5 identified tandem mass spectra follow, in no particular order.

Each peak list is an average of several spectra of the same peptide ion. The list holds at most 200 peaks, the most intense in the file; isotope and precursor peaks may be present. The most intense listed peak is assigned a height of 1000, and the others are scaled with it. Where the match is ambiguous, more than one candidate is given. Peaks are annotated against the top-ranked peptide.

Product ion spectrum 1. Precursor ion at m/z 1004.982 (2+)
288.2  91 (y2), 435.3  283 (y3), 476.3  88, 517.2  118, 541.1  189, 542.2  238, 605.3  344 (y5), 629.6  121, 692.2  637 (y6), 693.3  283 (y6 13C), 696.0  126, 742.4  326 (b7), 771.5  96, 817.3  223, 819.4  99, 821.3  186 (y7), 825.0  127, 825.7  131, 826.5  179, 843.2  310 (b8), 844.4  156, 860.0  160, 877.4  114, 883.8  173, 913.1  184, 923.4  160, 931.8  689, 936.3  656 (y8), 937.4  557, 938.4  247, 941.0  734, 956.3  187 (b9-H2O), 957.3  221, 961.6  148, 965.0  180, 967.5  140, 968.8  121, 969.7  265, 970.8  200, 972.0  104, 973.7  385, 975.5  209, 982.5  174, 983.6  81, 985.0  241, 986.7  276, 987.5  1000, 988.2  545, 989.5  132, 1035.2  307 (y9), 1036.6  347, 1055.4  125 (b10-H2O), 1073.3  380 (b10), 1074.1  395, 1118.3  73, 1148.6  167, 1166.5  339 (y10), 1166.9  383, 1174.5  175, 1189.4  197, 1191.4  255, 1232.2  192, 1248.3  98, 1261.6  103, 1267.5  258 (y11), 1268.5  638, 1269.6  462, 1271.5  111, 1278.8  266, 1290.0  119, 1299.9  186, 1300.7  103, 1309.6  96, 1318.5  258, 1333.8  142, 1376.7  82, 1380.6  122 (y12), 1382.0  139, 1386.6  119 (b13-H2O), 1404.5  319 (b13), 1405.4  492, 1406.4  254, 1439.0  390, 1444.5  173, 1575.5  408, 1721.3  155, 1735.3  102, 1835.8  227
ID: DVDELGLTMVDESGLM[+15.9949]LR
Conf.: confident
Not ruled out: none
Mods: oxidation on M16; Theoretical neutral mass: 2007.9493 Da; Stretches of unproven order: D1-G6, G14-L15, L17-R18

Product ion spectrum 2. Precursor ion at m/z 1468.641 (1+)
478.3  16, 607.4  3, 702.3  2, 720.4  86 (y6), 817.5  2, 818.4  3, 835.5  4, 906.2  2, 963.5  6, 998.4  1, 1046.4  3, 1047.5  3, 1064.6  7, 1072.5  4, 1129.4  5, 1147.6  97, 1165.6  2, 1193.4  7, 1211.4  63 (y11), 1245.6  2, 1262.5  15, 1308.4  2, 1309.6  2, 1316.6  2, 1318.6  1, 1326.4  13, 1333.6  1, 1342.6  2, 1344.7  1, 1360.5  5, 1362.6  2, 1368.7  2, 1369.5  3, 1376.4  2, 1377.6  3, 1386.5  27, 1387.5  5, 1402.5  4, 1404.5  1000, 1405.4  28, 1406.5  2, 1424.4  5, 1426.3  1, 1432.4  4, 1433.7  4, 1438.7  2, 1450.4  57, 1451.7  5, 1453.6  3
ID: AADM[+15.9949]TGADIEAMTR
Conf.: fairly confident
Not ruled out: none
Mods: oxidation on M4; Theoretical neutral mass: 1467.6334 Da; Stretches of unproven order: A1-D3, M4-D8, I9-R14

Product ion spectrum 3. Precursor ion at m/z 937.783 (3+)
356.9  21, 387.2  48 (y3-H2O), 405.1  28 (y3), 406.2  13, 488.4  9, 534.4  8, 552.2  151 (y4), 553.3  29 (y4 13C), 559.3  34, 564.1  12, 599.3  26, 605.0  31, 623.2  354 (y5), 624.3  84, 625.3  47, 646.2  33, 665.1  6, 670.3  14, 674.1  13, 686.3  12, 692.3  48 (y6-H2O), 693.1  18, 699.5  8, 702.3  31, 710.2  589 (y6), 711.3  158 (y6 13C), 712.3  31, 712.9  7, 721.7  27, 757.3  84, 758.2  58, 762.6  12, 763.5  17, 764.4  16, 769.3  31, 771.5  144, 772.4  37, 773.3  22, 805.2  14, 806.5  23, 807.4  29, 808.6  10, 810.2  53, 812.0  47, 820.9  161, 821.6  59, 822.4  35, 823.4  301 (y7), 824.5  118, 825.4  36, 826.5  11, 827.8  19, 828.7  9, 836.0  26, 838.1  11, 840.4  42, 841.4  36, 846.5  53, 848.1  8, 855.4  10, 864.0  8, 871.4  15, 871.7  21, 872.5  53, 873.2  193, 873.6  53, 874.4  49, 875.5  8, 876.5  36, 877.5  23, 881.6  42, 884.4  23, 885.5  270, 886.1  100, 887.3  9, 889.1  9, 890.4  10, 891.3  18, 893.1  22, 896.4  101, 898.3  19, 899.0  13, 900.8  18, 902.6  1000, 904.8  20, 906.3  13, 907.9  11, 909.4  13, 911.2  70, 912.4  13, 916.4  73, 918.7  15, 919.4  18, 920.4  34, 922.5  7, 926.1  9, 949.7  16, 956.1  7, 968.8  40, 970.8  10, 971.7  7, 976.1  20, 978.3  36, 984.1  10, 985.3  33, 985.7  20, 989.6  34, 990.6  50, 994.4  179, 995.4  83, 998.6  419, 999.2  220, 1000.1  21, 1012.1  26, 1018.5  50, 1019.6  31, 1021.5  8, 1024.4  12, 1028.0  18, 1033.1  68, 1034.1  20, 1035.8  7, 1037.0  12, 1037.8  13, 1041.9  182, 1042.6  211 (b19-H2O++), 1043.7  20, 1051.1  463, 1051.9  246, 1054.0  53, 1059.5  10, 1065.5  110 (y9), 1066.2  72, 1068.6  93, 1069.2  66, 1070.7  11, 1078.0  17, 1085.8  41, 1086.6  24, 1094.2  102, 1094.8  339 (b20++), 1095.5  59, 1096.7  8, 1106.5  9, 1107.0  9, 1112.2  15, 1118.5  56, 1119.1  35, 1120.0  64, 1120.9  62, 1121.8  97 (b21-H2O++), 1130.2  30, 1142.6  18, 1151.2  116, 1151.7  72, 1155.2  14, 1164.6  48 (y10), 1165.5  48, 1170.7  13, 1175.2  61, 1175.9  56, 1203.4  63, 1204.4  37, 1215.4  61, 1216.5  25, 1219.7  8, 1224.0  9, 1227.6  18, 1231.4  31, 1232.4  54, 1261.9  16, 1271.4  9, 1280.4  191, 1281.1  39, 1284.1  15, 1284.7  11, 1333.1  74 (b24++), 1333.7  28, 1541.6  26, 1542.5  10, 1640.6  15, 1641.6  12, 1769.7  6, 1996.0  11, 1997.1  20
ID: [+42.0106]-DQIIEAVAAM[+15.9949]SVM[+15.9949]DVVELISAM[+15.9949]EEK
Conf.: fairly confident
Not ruled out: none
Mods: acetylation on the N-terminus, oxidation on M10, oxidation on M13 and oxidation on M22; Theoretical neutral mass: 2810.3276 Da; Stretches of unproven order: D1-V15, E17-L18

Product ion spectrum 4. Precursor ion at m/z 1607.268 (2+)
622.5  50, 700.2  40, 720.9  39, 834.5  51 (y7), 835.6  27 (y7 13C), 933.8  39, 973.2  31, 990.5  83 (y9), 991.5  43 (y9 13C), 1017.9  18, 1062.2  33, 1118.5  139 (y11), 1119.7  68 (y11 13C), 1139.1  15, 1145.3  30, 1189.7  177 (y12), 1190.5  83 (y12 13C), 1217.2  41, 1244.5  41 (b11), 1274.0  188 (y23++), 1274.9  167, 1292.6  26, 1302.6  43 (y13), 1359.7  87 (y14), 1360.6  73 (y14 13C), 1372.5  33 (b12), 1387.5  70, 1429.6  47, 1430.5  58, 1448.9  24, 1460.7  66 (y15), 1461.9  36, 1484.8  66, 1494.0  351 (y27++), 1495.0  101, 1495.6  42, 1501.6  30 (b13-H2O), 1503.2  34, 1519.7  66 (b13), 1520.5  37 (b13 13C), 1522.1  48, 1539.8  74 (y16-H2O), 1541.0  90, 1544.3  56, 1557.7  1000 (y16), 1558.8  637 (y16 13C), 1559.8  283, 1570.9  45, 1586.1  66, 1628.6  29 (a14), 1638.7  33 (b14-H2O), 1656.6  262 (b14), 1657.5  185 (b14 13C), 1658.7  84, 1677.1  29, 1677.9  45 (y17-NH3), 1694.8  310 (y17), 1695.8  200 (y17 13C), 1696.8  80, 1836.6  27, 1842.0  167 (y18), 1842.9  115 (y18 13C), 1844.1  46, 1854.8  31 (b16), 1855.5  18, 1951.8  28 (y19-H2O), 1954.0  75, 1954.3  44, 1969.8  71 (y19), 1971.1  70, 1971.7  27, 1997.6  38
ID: AGVPVQDMEMWQFHPTGIAGAGVLVTEGC[+57.0215]R
Conf.: confident
Not ruled out: none
Mods: carbamidomethylation on C29; Theoretical neutral mass: 3212.5205 Da; Stretches of unproven order: A1-V3, P4-D7, M8-W11, G20-A21, G22-V23, L24-R30

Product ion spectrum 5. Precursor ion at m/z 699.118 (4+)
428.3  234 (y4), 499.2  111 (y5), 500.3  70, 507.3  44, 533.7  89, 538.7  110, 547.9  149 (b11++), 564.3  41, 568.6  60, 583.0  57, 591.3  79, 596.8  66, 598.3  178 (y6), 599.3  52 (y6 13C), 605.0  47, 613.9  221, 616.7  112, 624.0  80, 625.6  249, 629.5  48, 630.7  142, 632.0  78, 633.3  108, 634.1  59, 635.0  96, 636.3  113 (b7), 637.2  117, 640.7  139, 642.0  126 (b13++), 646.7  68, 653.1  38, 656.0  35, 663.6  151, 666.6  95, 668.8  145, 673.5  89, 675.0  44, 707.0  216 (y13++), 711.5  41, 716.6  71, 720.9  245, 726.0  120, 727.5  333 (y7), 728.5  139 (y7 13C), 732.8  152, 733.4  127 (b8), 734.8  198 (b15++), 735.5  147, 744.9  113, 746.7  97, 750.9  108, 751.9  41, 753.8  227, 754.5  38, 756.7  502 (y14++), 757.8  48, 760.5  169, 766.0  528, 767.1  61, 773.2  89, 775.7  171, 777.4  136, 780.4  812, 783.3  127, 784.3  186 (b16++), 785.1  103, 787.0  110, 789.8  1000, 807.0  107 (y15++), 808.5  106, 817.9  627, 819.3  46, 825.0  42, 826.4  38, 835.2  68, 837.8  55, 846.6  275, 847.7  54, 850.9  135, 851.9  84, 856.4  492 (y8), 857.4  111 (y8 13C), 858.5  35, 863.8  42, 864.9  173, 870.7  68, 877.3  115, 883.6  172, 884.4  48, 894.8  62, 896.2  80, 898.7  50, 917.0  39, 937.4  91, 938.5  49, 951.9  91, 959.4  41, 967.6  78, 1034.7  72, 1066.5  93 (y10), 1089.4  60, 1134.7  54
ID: AADAHGIPFTLSTVSVC[+57.0215]PIEEVAPAIK
Conf.: confident
Not ruled out: none
Mods: carbamidomethylation on C17; Theoretical neutral mass: 2792.4419 Da; Stretches of unproven order: A1-I7, F9-L11, P18-I19, P24-K27

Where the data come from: Taxon: Escherichia coli. The experiment used CID for fragmentation. Fragment masses are of low resolution, good to about 0.5 m/z.